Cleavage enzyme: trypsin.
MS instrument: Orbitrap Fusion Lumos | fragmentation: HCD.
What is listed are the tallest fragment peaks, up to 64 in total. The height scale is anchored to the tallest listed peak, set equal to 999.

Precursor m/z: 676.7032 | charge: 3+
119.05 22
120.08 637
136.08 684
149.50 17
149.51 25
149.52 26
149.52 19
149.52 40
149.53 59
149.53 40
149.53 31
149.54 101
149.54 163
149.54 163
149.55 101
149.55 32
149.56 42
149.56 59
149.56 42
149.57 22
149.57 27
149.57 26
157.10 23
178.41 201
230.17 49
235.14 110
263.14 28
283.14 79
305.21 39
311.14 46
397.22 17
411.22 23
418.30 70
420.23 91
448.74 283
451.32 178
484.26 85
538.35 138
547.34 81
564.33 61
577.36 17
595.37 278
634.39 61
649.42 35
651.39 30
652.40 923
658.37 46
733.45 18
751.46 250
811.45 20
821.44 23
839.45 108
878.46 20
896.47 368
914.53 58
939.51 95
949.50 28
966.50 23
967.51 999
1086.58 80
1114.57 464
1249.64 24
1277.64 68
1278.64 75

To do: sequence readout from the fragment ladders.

A neutral mass of 2027.088 Da follows from the precursor at m/z 676.7032 with charge 3+.

For the y series, read from the C-terminus and start from water plus a proton (19.018):
y1 451.32: +432.30 = K(+304.21)
y2 538.35: +87.03 = S
y3 595.37: +57.02 = G
y4 652.40: +57.03 = G
y5 751.46: +99.06 = V
y6 914.53: +163.07 = Y
Delta (MH+ - last y): 1113.57 = a gap, not read here

b series read N-terminus first; origin at a proton (1.007):
b1 418.30: +417.29 = L/I with the terminal +304.21
b2 547.34: +129.04 = E
b4 839.45: +292.11 = possibly E + Y (order not shown)
b5 896.47: +57.02 = G
b6 967.51: +71.04 = A
b7 1114.57: +147.06 = F
b8 1277.64: +163.07 = Y

These steps get as far as [TMTpro]-LE(292.11 Da)GAFYVGGSK[TMTpro], leaving the gaps open. L stands for leucine or isoleucine, which have the same mass.

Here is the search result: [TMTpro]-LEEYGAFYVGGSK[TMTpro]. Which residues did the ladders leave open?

The gap of 292.11 is EY, calculated 292.106.
The whole peptide comes to 2027.086 Da, against 2027.088 measured.

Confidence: very high
Marked peaks: 451.32 -> y1, 538.35 -> y2, 595.37 -> y3, 652.40 -> y4, 751.46 -> y5, 914.53 -> y6, 418.30 -> b1, 547.34 -> b2, 839.45 -> b4, 896.47 -> b5, 967.51 -> b6, 1114.57 -> b7, 1277.64 -> b8, 577.36 -> y3-H2O, 634.39 -> y4-H2O, 733.45 -> y5-H2O, 658.37 -> b3-H2O, 821.44 -> b4-H2O, 878.46 -> b5-H2O, 949.50 -> b6-H2O, 811.45 -> a4, 939.51 -> a6, 1086.58 -> a7, 1249.64 -> a8, 157.10 -> VG internal, 235.14 -> YV-CO internal, 263.14 -> YV internal, 283.14 -> FY-CO internal, 311.14 -> FY internal, 120.08 -> immonium F, 136.08 -> immonium Y, 305.21 -> cleaved tag, 1278.64 -> b8 13C